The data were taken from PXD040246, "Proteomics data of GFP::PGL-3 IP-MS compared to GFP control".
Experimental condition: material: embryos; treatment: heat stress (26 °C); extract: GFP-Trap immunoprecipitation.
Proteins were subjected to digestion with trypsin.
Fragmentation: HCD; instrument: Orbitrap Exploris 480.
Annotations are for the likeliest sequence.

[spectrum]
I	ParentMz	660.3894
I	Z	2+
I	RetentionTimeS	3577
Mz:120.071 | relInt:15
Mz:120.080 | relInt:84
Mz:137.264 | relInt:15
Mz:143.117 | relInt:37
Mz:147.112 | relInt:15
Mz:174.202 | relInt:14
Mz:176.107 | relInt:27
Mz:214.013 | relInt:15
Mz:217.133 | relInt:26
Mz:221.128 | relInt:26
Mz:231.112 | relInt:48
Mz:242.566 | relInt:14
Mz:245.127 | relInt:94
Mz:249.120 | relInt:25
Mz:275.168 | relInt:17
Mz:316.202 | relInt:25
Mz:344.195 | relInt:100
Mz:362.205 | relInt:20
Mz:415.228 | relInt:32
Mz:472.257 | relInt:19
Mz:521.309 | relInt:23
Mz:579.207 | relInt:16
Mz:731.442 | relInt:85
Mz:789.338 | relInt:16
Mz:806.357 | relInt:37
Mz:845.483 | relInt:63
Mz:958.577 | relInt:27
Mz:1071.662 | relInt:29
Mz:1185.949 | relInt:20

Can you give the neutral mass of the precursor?
M = (m/z − 1.00728) × 2 = 1318.764 Da.

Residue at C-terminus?
Lysine, i.e. K.

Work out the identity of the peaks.
147.112 → y1 +K
275.168 → y2 +Q
521.309 → y4 +FV
731.442 → y6 +PL
845.483 → y7 +N
958.577 → y8 +L
1071.662 → y9 +L
249.120 → b2 +FT
362.205 → b3 +L
231.112 → b2-H2O
344.195 → b3-H2O
221.128 → a2
120.080 → imm F

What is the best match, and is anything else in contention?
FTLLNPLFVQK, probability 99%

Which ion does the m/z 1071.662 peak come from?
m/z: 1071.662 | Ion: y9 | Description: the last 9 residues (LLNPLFVQK), charge 1+

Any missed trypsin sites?
None present.

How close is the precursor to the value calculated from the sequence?
Error -0.5 ppm vs. calculated m/z 660.3897.